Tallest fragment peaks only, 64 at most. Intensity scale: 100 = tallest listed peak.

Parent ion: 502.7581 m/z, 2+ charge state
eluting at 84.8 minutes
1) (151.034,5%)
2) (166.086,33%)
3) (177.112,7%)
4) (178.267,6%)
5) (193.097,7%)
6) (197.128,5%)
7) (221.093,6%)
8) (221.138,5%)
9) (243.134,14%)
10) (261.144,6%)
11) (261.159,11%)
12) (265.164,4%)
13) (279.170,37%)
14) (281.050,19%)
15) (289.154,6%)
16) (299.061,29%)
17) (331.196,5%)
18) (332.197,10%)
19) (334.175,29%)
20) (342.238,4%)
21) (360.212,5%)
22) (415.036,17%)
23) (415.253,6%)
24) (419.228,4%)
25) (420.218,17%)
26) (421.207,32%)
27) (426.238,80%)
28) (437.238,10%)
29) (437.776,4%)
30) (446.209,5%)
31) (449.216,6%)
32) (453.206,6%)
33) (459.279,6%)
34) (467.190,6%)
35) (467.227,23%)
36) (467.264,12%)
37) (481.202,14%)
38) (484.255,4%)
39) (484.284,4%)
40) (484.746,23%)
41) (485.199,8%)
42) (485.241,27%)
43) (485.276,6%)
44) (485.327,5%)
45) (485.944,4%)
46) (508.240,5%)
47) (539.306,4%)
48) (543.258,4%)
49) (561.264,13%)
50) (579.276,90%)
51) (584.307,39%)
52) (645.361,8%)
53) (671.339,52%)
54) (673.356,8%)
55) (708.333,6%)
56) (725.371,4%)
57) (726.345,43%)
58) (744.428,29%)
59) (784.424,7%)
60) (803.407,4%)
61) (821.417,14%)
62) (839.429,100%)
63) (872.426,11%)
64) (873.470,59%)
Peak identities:
y1 166.086
a2 193.097
b2 221.093
y2-H2O 261.159
y2 279.170
int AFL 332.197
b3 334.175
int SAFL 419.228
b4 421.207
y3 426.238
b5 508.240
b6-H2O 561.264
b6 579.276
y5 584.307
y6 671.339
b7-H2O 708.333
b7 726.345
y7 784.424
b8-H2O 821.417
b8 839.429
Best match: GYISSAFLF
P(correct): 99%
Mods: none
Elemental formula: C50H69N9O13
Calculated mass: 1003.5015 Da
Precursor error: +0.2 ppm
Intensity explained: 57%
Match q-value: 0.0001
Measured neutral mass: 1003.502 Da
Order taken from the database: G1-Y2

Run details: Organism: Homo sapiens. HLA class I and II immunoaffinity purification (W6/32, Tü39, L243); peptides analysed in technical replicates on nanoElute-timsTOF Pro in PASEF mode with CID, or on Ultimate 3000-Orbitrap Fusion Lumos with CID/HCD, 90 min gradient. Sample details: extract: HLA ligand immunoaffinity purification; method: Orbitrap Fusion Lumos DDA. No digest: the peptides were measured without adding a protease. Fragmentation method: CID.